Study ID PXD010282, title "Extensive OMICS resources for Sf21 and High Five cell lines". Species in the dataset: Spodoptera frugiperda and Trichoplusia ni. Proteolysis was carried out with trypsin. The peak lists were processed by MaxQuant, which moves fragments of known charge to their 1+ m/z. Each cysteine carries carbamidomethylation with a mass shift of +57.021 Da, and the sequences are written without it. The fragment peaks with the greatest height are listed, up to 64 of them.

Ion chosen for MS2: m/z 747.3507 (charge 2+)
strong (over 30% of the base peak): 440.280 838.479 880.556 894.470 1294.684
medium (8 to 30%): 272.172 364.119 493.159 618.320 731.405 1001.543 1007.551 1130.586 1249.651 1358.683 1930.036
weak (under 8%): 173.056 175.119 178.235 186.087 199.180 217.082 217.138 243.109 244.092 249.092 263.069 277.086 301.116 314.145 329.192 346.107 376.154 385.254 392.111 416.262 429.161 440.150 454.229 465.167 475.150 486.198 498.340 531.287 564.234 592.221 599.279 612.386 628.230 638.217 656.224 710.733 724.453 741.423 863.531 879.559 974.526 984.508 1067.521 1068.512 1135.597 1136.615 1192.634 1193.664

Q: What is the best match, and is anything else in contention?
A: TDM(ox)EYPENILPR
Estimated confidence: 99%
Not ruled out: none

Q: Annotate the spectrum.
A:
175.119,y1
272.172,y2
385.254,y3
498.340,y4
612.386,y5
741.423,y6
838.479,y7
1001.543,y8
1130.586,y9
217.082,b2
364.119,b3
493.159,b4
656.224,b5
984.508,y8-NH3
346.107,b3-H2O
429.161,b4-CH4SO
475.150,b4-H2O
592.221,b5-CH4SO
638.217,b5-H2O
465.167,a4
628.230,a5
392.111,internal-DM(ox)E
440.150,internal-M(ox)EY
454.229,internal-PENI